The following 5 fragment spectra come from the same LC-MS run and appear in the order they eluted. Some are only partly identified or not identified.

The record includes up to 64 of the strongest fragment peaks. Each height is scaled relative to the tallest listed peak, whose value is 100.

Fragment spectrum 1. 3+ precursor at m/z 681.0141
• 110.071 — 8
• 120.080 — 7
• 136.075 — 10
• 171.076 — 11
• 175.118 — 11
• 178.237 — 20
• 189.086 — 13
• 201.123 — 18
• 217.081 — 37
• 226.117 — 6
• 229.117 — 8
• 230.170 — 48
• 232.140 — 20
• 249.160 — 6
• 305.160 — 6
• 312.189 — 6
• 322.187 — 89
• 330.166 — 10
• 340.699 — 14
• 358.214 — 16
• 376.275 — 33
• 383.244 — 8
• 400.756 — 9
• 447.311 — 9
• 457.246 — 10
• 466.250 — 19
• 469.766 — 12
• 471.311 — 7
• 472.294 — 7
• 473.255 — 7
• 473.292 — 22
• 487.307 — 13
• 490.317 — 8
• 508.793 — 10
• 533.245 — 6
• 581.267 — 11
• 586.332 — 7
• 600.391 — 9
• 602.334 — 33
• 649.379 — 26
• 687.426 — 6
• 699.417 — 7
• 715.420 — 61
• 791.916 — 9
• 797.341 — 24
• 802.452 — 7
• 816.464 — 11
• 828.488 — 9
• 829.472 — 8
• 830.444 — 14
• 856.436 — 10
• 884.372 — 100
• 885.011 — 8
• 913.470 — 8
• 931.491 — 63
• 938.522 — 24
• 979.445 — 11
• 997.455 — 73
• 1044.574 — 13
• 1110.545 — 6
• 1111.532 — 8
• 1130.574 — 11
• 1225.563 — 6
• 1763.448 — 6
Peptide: TDLEK(tmt)DIISDTSGDFR
Conf.: near certain, 99%
Mass error: -0.5 ppm | Backbone bonds with an ion: 11 of 15 | Taxon: Felis catus | Measured neutral mass: 2040.020 Da | Stretches of unproven order: T1-D2, D10-T11, S12-D14
Matched peaks: 120.080 -> immonium F, 175.118 -> y(1), 189.086 -> a(2), 201.123 -> int(IS), 217.081 -> b(2), 229.117 -> int(DL), 230.170 -> intact tag, 305.160 -> y(2)-NH3, 322.187 -> y(2), 330.166 -> b(3), 457.246 -> b(6)-H2O^2, 466.250 -> b(6)^2, 473.292 -> int(K(tmt)D), 487.307 -> int(EK(tmt)), 581.267 -> y(5), 600.391 -> int(LEK(tmt)), 602.334 -> int(EK(tmt)D), 715.420 -> int(DLEK(tmt)), 791.916 -> y(12)^2, 797.341 -> y(7), 816.464 -> b(5), 856.436 -> y(13)^2, 884.372 -> y(8), 931.491 -> b(6), 979.445 -> y(9)-H2O, 997.455 -> y(9), 1044.574 -> b(7), 1110.545 -> y(10), 1225.563 -> y(11)

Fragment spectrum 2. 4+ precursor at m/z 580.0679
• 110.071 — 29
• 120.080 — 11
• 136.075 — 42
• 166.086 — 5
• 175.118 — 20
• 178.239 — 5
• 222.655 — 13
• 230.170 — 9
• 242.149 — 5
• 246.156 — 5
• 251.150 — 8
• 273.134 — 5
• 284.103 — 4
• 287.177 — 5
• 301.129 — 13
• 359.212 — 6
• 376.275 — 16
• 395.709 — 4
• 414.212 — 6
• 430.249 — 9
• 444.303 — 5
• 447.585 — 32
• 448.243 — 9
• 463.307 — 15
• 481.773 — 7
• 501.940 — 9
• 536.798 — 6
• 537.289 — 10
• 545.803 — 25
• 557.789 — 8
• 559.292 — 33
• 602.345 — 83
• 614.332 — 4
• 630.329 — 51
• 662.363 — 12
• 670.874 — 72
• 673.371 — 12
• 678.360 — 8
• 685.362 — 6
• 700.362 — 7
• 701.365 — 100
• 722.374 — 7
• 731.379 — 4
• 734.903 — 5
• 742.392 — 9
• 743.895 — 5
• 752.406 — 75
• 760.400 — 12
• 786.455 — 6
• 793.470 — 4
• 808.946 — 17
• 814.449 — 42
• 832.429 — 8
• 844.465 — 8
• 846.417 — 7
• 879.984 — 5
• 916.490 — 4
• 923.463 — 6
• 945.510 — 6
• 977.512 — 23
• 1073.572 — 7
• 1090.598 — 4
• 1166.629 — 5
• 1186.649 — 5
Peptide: unassigned
Measured neutral mass: 2316.242 Da

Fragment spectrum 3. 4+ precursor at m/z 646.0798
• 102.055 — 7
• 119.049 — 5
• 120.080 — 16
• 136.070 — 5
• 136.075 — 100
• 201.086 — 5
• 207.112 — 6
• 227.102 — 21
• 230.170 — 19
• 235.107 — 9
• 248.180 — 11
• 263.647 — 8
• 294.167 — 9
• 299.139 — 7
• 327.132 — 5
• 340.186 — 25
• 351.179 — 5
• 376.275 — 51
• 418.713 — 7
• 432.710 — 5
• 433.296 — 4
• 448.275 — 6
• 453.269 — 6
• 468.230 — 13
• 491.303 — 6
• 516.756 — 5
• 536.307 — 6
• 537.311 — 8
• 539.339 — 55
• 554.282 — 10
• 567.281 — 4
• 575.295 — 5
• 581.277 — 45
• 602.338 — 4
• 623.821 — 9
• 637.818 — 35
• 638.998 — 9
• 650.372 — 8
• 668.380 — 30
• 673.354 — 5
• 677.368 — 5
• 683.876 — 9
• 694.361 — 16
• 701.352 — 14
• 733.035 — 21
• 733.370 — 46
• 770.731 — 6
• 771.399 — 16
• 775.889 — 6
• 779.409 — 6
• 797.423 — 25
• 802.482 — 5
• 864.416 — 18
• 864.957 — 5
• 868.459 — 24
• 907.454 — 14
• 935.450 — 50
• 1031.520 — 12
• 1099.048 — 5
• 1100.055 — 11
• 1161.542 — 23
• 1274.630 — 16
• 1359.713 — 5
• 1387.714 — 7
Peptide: RHPYFYAPELLYYAEEYK(tmt)
Conf.: near certain, 99%
Mass error: +0.3 ppm | Backbone bonds with an ion: 15 of 17 | Taxon: Felis catus | Measured neutral mass: 2580.290 Da | Stretches of unproven order: R1-H2, P3-Y4
Matched peaks: 102.055 -> immonium E, 120.080 -> immonium F, 136.075 -> immonium Y, 201.086 -> int(AE), 207.112 -> int(YA-CO), 227.102 -> int(PE), 230.170 -> intact tag, 235.107 -> int(YA), 294.167 -> b(2), 299.139 -> int(YY-CO), 327.132 -> int(YY), 340.186 -> int(PEL), 351.179 -> b(5)^2, 376.275 -> y(1), 432.710 -> b(6)^2, 453.269 -> int(PELL), 468.230 -> b(7)^2, 516.756 -> b(8)^2, 539.339 -> y(2), 554.282 -> b(4), 581.277 -> b(9)^2, 637.818 -> b(10)^2, 650.372 -> y(3)-H2O, 668.380 -> y(3), 673.354 -> a(5), 694.361 -> b(11)^2, 701.352 -> b(5), 775.889 -> b(12)^2, 779.409 -> y(4)-H2O, 797.423 -> y(4), 864.416 -> b(6), 868.459 -> y(5), 907.454 -> a(7), 935.450 -> b(7), 1031.520 -> y(6), 1161.542 -> b(9), 1274.630 -> b(10), 1359.713 -> a(11), 1387.714 -> b(11)

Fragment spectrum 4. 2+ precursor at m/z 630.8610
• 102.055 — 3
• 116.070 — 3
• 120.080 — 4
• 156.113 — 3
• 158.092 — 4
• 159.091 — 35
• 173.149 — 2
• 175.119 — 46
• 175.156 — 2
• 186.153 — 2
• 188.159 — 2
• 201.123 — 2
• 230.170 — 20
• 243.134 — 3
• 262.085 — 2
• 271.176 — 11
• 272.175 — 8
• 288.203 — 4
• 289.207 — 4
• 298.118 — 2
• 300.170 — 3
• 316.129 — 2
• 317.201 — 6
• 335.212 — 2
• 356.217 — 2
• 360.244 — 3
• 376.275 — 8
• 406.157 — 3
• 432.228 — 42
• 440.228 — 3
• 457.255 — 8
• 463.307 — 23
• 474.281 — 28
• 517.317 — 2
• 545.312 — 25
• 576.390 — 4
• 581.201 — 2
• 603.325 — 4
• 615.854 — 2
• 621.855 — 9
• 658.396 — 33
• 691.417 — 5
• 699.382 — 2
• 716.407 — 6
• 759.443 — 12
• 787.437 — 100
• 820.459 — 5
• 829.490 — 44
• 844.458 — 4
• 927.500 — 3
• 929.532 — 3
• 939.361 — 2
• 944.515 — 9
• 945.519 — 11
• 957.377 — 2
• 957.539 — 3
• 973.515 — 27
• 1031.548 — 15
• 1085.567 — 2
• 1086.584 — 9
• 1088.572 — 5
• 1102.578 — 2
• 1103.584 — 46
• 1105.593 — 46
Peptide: (tmt)-SDLLEWIR
Conf.: near certain, 99%
Mass error: -0.2 ppm | Backbone bonds with an ion: 7 of 7 | Measured neutral mass: 1259.707 Da | Stretches of unproven order: none
Matched peaks: 102.055 -> immonium E, 158.092 -> y(1)-NH3, 159.091 -> immonium W, 175.119 -> y(1), 230.170 -> intact tag, 243.134 -> int(LE), 271.176 -> y(2)-NH3, 272.175 -> int(WI-CO), 288.203 -> y(2), 289.207 -> a(1), 298.118 -> int(EW-H2O), 300.170 -> int(WI), 316.129 -> int(EW), 317.201 -> b(1), 356.217 -> int(LLE), 432.228 -> b(2), 457.255 -> y(3)-NH3, 474.281 -> y(3), 517.317 -> a(3), 545.312 -> b(3), 603.325 -> y(4), 621.855 -> parent-H2O^2, 658.396 -> b(4), 699.382 -> y(5)-NH3, 716.407 -> y(5), 759.443 -> a(5), 787.437 -> b(5), 829.490 -> y(6), 927.500 -> y(7)-NH3, 944.515 -> y(7), 945.519 -> a(6), 973.515 -> b(6)

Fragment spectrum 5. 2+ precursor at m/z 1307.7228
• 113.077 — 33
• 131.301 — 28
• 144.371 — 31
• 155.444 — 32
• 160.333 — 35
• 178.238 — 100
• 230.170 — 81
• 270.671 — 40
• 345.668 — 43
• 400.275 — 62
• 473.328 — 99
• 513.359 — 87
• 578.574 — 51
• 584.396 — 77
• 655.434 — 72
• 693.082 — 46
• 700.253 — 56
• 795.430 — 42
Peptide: (tmt)-VAIAALEVLEEENLAENAEK(tmt) selected as M+1
Conf.: toss-up, 50%
Also possible: none of these (toss-up, 50%)
Measured neutral mass: 2613.431 Da (M+1 peak)
Matched peaks: 230.170 -> intact tag, 400.275 -> b(2), 513.359 -> b(3), 584.396 -> b(4), 655.434 -> b(5)

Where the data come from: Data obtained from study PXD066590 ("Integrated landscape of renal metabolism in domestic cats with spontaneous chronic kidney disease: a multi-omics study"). Material from Felis catus was analysed. Experimental condition: material: kidney cortex. Enzyme: trypsin. Mass spectrometer used: Orbitrap Fusion Lumos.